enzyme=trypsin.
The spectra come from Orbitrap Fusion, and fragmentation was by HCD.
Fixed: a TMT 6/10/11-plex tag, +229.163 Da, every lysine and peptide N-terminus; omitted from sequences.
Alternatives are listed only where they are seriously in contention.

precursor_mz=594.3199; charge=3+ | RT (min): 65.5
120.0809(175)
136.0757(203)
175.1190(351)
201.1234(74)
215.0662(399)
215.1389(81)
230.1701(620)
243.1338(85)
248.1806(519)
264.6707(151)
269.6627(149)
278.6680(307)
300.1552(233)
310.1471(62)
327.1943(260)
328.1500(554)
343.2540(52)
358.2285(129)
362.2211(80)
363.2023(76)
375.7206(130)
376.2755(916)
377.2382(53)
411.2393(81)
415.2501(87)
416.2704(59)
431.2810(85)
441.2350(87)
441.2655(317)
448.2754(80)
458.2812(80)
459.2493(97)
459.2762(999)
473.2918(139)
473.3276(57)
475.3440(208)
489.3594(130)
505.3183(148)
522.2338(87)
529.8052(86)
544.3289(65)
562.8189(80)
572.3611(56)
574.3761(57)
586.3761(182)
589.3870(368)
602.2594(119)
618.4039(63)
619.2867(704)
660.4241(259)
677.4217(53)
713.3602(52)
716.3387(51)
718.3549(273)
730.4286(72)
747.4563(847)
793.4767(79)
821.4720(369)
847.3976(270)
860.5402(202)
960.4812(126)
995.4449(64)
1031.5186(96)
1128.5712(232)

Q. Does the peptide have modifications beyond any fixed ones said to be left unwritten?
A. Nope.

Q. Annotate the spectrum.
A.
y(1)	175.1190
y(4)	522.2338
y(5)	619.2867
y(5)(2+)	310.1471
y(6)	718.3549
y(7)	847.3976
y(8)	960.4812
y(9)	1031.5186
y(10)	1128.5712
b(2)	358.2285
b(3)	459.2762
b(7)	821.4720
y(5)-17	602.2594
b(3)-18	441.2655
a(3)	431.2810
a(7)	793.4767
internal PPPA	363.2023
cleaved tag	230.1701

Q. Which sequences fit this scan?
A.
1. GATPPPAIEVPSMER, probability 99%